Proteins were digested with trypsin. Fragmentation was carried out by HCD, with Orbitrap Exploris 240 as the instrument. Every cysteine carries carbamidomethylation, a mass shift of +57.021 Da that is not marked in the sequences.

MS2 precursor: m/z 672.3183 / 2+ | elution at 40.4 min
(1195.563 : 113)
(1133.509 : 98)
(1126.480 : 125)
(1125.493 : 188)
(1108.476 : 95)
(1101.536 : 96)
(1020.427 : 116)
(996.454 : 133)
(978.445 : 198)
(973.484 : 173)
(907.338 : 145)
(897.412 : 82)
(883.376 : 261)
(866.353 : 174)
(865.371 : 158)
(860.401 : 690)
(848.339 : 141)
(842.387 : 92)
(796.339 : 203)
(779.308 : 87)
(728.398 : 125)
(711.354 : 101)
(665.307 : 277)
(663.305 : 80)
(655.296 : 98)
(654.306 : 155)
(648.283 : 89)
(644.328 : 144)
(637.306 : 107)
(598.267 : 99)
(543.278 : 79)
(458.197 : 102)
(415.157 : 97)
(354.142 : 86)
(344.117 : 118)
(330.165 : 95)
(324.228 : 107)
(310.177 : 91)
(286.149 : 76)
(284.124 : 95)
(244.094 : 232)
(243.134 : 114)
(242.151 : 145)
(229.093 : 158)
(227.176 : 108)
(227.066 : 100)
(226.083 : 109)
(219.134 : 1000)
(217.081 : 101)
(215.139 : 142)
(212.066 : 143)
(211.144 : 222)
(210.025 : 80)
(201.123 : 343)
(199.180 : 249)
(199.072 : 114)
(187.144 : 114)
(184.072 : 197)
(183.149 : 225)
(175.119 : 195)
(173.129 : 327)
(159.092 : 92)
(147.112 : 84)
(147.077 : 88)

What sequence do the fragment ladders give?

The precursor at m/z 672.3183, charge 2+, has a neutral mass of 1342.622 Da.

Take a proton (1.007) as the start and read the b series from the N-terminus:
b2 229.093: +228.086 = a mass that would fit M + P, or N + N
b3 344.117: +115.024 = D
b4 415.157: +71.040 = A
b6 665.307: +250.150 = a mass that would fit H + L/I
b7 796.339: +131.032 = M
b8 883.376: +87.037 = S
b9 996.454: +113.078 = L/I
b10 1125.493: +129.039 = E
Remainder from the last b ion to MH+ minus water: 200.13 = a mass that would fit L/I + S, or T + V

So far the sequence reads [228.086 Da]DA[250.150 Da]MSLE[200.13 Da], with masses in place of the unread parts. Read L as L or I.

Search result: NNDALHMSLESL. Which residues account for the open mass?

NN weighs 228.086, for the gap of 228.086.
LH weighs 250.143, for the gap of 250.150.
SL weighs 200.116, for the gap of 200.13.
Whole peptide: calculated 1342.619 Da, measured 1342.622.

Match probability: 0.99
Peak identities:
201.123 y2-H2O
212.066 b2-NH3
219.134 y2
229.093 b2
330.165 y3-H2O
344.117 b3
415.157 b4
637.306 a6
663.305 precursor-H2O^2+
665.307 b6
779.308 b7-NH3
796.339 b7
865.371 b8-H2O
866.353 b8-NH3
883.376 b8
978.445 b9-H2O
996.454 b9
1108.476 b10-NH3
1125.493 b10